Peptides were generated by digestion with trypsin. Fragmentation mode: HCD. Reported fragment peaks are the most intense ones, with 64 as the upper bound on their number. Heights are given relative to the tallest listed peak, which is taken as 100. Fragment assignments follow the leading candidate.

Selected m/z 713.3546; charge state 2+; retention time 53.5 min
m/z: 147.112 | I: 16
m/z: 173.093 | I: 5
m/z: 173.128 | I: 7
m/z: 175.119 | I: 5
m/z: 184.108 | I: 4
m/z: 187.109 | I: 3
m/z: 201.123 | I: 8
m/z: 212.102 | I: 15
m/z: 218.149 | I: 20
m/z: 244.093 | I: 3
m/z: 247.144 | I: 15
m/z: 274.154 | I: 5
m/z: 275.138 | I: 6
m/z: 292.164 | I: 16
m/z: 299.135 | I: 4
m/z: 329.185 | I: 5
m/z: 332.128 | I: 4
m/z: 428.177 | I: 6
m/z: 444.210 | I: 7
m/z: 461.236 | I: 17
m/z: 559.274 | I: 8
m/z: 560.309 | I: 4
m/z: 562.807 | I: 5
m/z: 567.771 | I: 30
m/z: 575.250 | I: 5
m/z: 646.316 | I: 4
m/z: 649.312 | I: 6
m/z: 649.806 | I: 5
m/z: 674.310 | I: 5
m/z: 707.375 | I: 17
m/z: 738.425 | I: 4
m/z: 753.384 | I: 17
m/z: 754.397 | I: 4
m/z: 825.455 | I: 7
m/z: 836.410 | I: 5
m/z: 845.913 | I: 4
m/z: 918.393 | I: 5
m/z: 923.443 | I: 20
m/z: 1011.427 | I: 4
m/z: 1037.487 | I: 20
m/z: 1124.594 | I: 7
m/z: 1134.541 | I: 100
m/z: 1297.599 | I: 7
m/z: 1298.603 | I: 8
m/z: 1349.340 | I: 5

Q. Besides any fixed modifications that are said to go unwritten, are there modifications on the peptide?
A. No modification to report.

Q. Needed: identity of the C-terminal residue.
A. It is lysine (K).

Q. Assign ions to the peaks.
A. 147.11 y1, 218.15 y2, 461.24 y4, 560.31 y5, 707.38 y6, 836.41 y7, 923.44 y8, 1037.49 y9, 1134.54 y10, 567.77 y10(2+), 1297.60 y11, 649.31 y11(2+), 292.16 b2, 201.12 y2-17, 329.19 y3-18, 444.21 y4-17, 274.15 b2-18, 275.14 b2-17, 184.11 internal PN-28, 212.10 internal PN, 244.09 internal NE, 247.14 internal FV, 299.14 internal PNS, 428.18 internal PNSE, 674.31 internal PNSEFV, 1298.60 y11 isotope

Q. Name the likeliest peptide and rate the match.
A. KYPNSEFVNEAK 0.99

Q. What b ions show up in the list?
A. b2.